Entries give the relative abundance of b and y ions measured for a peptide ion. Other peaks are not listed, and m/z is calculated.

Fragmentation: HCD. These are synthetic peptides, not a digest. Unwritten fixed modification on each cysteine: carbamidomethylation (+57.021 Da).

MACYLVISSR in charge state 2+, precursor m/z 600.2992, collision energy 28
175.119 [0.07] y1; 203.085 [0.28] b2; 262.151 [0.08] y2; 349.183 [0.40] y3
363.116 [0.63] b3; 462.267 [0.73] y4; 499.260 [0.34] y8 2+; 526.179 [0.12] b4
561.336 [1.00] y5; 639.263 [0.13] b5; 674.420 [0.96] y6; 738.331 [0.09] b6
837.483 [0.97] y7; 997.514 [0.64] y8; 1068.551 [0.26] y9

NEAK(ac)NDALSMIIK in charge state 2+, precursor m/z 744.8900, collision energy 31
147.113 [0.20] y1; 244.093 [0.66] b2; 260.197 [0.25] y2; 315.130 [0.28] b3
373.281 [0.15] y3; 485.235 [0.10] b4; 504.321 [0.14] y4; 587.829 [0.08] y10 2+
591.353 [0.34] y5; 599.278 [0.01] b5; 623.347 [0.04] y11 2+; 704.438 [0.21] y6
714.305 [0.02] b6; 775.475 [0.27] y7; 785.342 [0.03] b7; 890.502 [0.33] y8
898.427 [0.03] b8; 985.458 [0.03] b9; 1004.544 [1.00] y9; 1116.499 [0.01] b10
1174.650 [0.43] y10; 1245.687 [0.40] y11

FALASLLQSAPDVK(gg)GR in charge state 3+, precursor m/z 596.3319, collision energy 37
175.119 [0.05] y1; 219.113 [0.31] b2; 232.140 [0.06] y2; 287.177 [0.03] y4 2+
332.197 [0.10] b3; 393.217 [0.23] y6 2+; 403.234 [0.02] b4; 428.735 [0.01] y7 2+
472.251 [0.06] y8 2+; 474.278 [0.09] y3; 490.266 [0.04] b5; 573.347 [0.32] y4
603.350 [0.07] b6; 688.374 [0.17] y5; 716.434 [0.02] b7; 728.399 [0.01] y13 2+
785.426 [1.00] y6; 856.464 [0.17] y7; 943.496 [0.38] y8; 1071.554 [0.18] y9
1184.638 [0.08] y10

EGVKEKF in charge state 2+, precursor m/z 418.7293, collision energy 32
166.086 [1.00] y1; 187.071 [0.20] b2; 294.181 [0.19] y2; 325.697 [0.11] y5 2+
336.190 [0.22] b6 2+; 354.208 [0.19] y6 2+; 414.235 [0.18] b4; 423.224 [0.15] y3
551.319 [0.31] y4; 671.372 [0.35] b6